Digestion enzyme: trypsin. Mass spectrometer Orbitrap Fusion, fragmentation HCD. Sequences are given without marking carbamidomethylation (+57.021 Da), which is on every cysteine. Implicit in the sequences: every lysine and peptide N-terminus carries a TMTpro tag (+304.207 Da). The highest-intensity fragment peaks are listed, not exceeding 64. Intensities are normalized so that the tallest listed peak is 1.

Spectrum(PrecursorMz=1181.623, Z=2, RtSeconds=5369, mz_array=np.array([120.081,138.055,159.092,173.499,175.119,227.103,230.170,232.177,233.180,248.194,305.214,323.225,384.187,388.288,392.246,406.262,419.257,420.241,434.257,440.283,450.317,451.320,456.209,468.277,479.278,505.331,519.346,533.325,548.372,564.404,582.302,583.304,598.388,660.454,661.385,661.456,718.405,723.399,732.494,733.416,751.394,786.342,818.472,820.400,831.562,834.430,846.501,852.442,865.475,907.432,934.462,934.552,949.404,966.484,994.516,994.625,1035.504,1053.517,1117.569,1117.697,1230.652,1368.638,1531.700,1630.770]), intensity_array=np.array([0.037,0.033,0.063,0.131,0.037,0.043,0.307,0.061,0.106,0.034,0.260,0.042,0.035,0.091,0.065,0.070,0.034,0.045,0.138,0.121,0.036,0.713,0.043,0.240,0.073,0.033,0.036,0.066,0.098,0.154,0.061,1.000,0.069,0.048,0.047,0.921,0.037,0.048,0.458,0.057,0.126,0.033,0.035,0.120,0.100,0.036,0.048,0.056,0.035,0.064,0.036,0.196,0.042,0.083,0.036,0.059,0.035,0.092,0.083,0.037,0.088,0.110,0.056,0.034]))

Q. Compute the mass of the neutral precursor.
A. The value is 2361.231 Da, the product of (m/z − 1.00728) and 2.

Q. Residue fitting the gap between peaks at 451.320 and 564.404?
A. A residue mass of 113.084, that of leucine or isoleucine (L/I), matches the observed gap of 113.084.

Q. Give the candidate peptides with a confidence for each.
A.
1. YDPATNSWEYVAPLK (prob. 90%)

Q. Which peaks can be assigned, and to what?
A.
159.092 → imm W
305.214 → whole tag
384.187 → internal PATN
440.283 → a1
451.320 → y1
468.277 → b1
564.404 → y2
583.304 → b2
661.456 → y3
723.399 → a4
732.494 → y4
751.394 → b4
831.562 → y5
834.430 → b5-H2O
852.442 → b5
966.484 → b6
994.625 → y6
1035.504 → b7-H2O
1053.517 → b7
1368.638 → b9
1531.700 → b10
1630.770 → b11

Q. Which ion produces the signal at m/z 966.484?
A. The peak at m/z 966.484 is the ion b6, which here means the first 6 residues (YDPATN), charge 1+.

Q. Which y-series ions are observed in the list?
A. y1, y2, y3, y4, y5 and y6.

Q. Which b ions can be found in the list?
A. b1, b2, b4, b5, b6, b7, b9, b10 and b11.

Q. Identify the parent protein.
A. Kelch-like protein 22 (Klhl22, D3ZZC3), residues 419 to 433.